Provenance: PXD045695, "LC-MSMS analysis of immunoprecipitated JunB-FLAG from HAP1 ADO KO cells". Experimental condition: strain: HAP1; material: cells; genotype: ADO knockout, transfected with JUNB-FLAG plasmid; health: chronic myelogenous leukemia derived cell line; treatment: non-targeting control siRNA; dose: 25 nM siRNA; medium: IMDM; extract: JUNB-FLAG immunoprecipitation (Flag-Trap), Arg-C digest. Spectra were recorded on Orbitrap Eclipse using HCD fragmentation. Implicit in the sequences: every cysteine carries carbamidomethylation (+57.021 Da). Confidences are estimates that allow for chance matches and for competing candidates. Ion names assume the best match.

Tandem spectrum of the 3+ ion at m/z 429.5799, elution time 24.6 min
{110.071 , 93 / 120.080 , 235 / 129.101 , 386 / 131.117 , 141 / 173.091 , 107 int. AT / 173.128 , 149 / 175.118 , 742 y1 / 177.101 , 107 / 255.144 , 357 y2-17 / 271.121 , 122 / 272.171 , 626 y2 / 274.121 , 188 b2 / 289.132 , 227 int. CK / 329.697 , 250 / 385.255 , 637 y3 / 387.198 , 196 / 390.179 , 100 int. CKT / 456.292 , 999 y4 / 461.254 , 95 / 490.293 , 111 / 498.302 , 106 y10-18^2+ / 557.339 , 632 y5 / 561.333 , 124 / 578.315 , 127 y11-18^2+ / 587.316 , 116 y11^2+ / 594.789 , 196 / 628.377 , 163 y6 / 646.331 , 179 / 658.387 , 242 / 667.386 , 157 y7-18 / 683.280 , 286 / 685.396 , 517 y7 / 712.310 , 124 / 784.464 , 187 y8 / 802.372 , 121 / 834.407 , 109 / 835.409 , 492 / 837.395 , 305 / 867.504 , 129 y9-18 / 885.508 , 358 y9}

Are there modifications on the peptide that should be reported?
The answer is no.

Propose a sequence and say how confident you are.
LCKTVGATALPR
ID confidence: near certain, 99%

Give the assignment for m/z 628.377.
Ion y6 is the peak at m/z 628.377: the last 6 residues (ATALPR), charge 1+.

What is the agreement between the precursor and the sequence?
The computed m/z is 429.5798; the error is therefore +0.2 ppm.

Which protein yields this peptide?
T-complex protein 1 subunit theta (CCT8, P50990), residues 324 to 335.